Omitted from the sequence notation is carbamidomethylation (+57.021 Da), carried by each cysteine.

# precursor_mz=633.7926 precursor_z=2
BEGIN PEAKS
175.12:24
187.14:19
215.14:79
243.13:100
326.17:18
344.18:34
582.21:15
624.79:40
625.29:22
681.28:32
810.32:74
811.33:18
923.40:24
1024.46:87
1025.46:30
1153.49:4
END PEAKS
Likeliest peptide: QNTLESTSSSGR
Posterior probability: 0.90
Formula: C48H83N17O23
Calculated mass: 1265.5848 Da
Explained intensity: 90%
Backbone bonds with an ion: 5 of 11
Protein match: Leucine-rich repeat and death domain-containing protein 1 (LRRD1, A4D1F6)
Location: 62-73
Species: Homo sapiens
Precursor neutral mass: 1265.571 Da
Stretches of unproven order: Q1-N2, S6-G11
Peak annotations: 175.12 (y1), 681.28 (y7), 810.32 (y8), 923.40 (y9), 1024.46 (y10), 243.13 (b2), 344.18 (b3), 326.17 (b3-H2O), 215.14 (a2), 624.79 (prec-H2O²⁺), 811.33 (y8 isotope), 1025.46 (y10 isotope)

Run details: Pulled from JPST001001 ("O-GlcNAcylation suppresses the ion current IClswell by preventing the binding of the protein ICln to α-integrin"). The sample was obtained from Homo sapiens. Digestion: trypsin. Instrument used: Q Exactive. Expect fragment mass errors of up to 0.5 m/z.